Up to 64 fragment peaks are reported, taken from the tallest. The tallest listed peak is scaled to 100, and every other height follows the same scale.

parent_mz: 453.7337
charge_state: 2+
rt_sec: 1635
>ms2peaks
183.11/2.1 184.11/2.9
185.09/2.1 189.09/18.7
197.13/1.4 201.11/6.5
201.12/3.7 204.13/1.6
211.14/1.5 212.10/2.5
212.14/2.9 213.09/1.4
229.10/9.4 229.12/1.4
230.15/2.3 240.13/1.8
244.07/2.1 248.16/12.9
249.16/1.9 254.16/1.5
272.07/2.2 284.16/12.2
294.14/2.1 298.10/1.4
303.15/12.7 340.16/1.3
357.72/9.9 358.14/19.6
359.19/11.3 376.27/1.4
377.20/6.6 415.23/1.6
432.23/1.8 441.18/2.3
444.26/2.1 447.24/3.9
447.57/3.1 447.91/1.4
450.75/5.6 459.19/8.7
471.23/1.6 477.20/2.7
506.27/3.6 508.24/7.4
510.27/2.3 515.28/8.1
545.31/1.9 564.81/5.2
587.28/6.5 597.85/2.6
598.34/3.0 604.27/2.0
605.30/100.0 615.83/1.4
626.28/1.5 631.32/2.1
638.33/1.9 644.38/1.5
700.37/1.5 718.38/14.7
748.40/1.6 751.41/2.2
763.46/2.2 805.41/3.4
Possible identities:
1. TSIPMETK 99%
Modifications: none
Molecular formula: C38H67N9O14S
Monoisotopic mass: 905.4528 Da
Matched intensity: 71%
Organism: Chaetomium thermophilum
Order taken from the database: T7-K8
Fragment ions: 605.30 y5, 358.14 internal PME, 189.09 b2, 718.38 y6, 248.16 y2, 303.15 y5^2, 284.16 b3-18, 359.19 y3-18, 229.10 internal PM, 459.19 internal PMET, 508.24 y4, 377.20 y3, 201.11 internal PM-28, 587.28 y5-18, 201.12 internal SI, 805.41 y7, 230.15 y2-18, 294.14 y5-18^2, 183.11 internal SI-18, 471.23 internal IPME, 700.37 y6-18, 211.14 internal IP

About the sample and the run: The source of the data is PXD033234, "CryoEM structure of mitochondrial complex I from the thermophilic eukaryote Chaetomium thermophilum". This sample is of Thermochaetoides thermophila origin. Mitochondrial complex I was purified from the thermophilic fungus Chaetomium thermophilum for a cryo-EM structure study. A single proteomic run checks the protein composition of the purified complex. The sample: material: purified mitochondrial complex I. Cleavage enzyme: trypsin. Instrument and fragmentation method: Orbitrap Fusion Lumos, HCD.